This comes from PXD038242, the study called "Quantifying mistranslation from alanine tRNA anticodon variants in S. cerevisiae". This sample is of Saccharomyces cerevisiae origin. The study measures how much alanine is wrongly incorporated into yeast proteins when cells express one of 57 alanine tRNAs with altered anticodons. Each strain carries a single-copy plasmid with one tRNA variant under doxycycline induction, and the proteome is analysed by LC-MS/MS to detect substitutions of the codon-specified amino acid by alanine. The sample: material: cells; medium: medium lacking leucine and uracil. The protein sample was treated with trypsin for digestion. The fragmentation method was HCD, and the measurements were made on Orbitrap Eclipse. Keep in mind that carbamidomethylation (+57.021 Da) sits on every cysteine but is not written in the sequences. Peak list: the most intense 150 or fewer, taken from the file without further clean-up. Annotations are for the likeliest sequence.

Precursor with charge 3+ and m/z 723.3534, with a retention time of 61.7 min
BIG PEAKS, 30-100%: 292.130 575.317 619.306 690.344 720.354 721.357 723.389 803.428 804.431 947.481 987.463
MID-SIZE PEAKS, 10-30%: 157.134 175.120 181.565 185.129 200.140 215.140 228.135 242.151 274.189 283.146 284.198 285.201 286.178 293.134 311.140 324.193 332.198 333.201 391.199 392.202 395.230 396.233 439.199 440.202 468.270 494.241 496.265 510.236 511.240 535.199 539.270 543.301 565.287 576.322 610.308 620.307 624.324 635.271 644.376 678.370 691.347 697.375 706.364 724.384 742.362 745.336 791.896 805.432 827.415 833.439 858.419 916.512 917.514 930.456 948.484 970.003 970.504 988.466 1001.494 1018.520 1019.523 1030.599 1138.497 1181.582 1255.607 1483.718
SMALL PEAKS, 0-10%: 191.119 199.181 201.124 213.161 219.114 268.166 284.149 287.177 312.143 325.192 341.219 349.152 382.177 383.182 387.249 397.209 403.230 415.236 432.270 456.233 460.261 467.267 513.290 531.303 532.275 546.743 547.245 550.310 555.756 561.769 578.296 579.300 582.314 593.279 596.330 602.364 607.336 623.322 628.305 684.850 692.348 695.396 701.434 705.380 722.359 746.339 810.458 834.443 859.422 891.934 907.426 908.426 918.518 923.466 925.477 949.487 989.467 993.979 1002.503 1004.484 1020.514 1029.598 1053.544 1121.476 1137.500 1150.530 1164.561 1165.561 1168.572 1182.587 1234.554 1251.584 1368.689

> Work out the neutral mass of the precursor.
2167.038 Da. Working: subtract the proton mass 1.00728 from the m/z, then multiply by 3.

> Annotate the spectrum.
175.120  y1 +R
274.189  y2 +V
403.230  y3 +E
532.275  y4 +E
619.306  y5 +S
720.354  y6 +T
833.439  y7 +L
947.481  y8 +N
1018.520  y9 +A
1181.582  y10 +Y
535.199  b4
745.336  b6 +PL
858.419  b7 +L
987.463  b8 +E
1150.530  b9 +Y
930.456  y8-NH3
1001.494  y9-NH3
1164.561  y10-NH3
993.979  y17-H2O++
923.466  b8-CH4SO
349.152  internal YAN
620.307  y5 M+1
721.357  y6 M+1
722.359  y6 M+2
746.339  b6 M+1
834.443  y7 M+1
859.422  b7 M+1
948.484  y8 M+1
949.487  y8 M+2
988.466  b8 M+1
989.467  b8 M+2
1002.503  y9-NH3 M+1
1019.523  y9 M+1
1165.561  y10-NH3 M+1
1182.587  y10 M+1

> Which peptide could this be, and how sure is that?
#1 YM(ox)HSPLLEYANLTSEEVR - high, 99%